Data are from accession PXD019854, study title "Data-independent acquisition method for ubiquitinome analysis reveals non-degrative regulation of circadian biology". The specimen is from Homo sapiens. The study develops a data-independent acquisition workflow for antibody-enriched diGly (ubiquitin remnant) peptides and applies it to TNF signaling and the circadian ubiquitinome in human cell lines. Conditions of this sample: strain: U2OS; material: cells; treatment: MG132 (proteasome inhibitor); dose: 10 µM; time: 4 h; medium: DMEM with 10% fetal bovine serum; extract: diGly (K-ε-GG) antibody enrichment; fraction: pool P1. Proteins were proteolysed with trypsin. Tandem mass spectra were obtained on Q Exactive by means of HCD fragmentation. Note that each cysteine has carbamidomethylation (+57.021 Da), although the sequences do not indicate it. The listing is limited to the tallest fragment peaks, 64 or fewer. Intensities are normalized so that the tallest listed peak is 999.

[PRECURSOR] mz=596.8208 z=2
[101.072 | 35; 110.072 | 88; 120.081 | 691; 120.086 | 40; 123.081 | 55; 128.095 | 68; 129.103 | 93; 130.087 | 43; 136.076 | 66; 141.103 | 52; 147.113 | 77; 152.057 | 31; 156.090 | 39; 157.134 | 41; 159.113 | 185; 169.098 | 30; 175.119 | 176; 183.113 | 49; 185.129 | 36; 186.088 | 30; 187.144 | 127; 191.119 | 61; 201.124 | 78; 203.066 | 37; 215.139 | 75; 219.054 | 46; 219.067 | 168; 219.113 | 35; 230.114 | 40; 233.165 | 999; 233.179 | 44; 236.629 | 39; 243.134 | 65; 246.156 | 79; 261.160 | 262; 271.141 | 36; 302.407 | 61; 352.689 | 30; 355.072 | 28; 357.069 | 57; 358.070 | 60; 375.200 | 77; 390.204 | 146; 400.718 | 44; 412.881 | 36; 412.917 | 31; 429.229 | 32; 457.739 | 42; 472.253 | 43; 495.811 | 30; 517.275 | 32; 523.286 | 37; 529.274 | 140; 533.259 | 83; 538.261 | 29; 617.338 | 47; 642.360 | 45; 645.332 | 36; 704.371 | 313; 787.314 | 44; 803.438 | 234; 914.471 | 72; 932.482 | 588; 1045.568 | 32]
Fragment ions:
| m/z | ion |
|---|---|
| 175.119 | y1 +R |
| 246.156 | y2 +A |
| 375.200 | y3 +E |
| 617.338 | y4 +K[GG] |
| 704.371 | y5 +S |
| 352.689 | y5^2 |
| 803.438 | y6 +V |
| 932.482 | y7 +E |
| 1045.568 | y8 +I |
| 523.286 | y8^2 |
| 261.160 | b2 +FI |
| 390.204 | b3 +E |
| 914.471 | y7-H2O |
| 457.739 | y7-H2O^2 |
| 400.718 | b6-H2O^2 |
| 233.165 | a2 |
| 215.139 | internal IE-CO |
| 243.134 | internal IE |
| 120.081 | F immonium |
Suggested sequence: FIEVSK[GG]EAR
Confidence: almost certain, 99%
Other possibilities: nothing close
PTMs: a diglycine remnant of ubiquitin on K6 | Elemental formula: C52H85N15O17 | Precursor mass error: +1.9 ppm | Backbone bonds with an ion: 8 of 8 | Species: Homo sapiens | Precursor neutral mass: 1191.627 Da